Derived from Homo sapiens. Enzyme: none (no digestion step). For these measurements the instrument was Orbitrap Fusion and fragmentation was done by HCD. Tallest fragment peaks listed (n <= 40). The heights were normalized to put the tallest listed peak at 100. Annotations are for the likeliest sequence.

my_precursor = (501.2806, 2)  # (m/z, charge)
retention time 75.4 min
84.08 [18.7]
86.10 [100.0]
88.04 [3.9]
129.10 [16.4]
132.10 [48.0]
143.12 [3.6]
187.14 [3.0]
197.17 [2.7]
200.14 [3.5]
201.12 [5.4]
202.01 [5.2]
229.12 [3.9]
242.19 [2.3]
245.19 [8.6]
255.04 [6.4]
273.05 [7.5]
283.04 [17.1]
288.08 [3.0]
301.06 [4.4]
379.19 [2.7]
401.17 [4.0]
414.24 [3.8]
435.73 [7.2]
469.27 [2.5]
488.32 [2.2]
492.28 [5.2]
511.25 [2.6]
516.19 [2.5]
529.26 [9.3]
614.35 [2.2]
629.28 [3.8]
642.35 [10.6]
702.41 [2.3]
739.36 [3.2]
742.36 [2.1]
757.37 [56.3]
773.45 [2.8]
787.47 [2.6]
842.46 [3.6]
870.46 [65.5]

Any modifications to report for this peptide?
Modifications to report: none.

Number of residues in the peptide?
9 residues long.

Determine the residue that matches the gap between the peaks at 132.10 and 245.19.
Peak-to-peak difference 113.09; matches leucine or isoleucine (L/I), residue mass 113.08.

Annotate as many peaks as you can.
ion	m/z
immonium K-17	84.08
immonium L/I	86.10
immonium D	88.04
y1	132.10
DI-28 internal	201.12
DI internal	229.12
b2	242.19
y2	245.19
GDD internal	288.08
b7^2	379.19
LGDD internal	401.17
b4	414.24
b8^2	435.73
p-18^2	492.28
b5-18	511.25
b5	529.26
a6	614.35
b6	642.35
b7-18	739.36
y7-18	742.36
b7	757.37
a8	842.46
b8	870.46

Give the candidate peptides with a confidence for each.
KLGDDIDLI (firm)

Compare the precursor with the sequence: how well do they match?
theoretical_mz=501.2793; error=+2.6 ppm.

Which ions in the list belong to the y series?
y1 and y2.

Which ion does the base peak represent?
m/z 86.10 corresponds to immonium L/I, i.e. the immonium ion of leucine or isoleucine.

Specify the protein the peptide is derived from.
Eukaryotic translation initiation factor 3 subunit D (EIF3D, O15371), residues 364 to 372.